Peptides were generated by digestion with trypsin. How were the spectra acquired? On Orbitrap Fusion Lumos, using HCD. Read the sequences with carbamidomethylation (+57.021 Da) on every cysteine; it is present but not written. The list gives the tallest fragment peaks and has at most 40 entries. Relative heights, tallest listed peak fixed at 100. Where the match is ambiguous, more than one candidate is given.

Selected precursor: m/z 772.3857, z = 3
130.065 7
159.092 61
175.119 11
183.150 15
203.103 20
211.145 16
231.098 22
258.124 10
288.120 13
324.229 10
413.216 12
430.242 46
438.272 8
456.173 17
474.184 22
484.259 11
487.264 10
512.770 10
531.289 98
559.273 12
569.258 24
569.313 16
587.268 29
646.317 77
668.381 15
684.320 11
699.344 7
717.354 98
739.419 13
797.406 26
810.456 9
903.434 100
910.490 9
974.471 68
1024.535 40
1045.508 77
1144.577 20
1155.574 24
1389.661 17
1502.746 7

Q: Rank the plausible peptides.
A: TEGADIPIIGGM[Oxidation]VAAWADTPSAR (confidence 0.99)

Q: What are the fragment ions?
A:
  175.119 y1
  430.242 y4
  531.289 y5
  646.317 y6
  717.354 y7
  903.434 y8
  974.471 y9
  1045.508 y10
  1144.577 y11
  231.098 b2
  288.120 b3
  474.184 b5
  587.268 b6
  684.320 b7
  797.406 b8
  910.490 b9
  1024.535 b11
  413.216 y4-NH3
  699.344 y7-H2O
  456.173 b5-H2O
  569.258 b6-H2O
  203.103 a2
  559.273 a6
  183.150 internal IP-CO
  211.145 internal IP
  258.124 internal AW
  324.229 internal IPI
  438.272 internal PIIGG
  159.092 imm W

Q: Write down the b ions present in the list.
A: b2, b3, b5, b6, b7, b8, b9 and b11.

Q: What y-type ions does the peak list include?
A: y1, y4, y5, y6, y7, y8, y9, y10 and y11.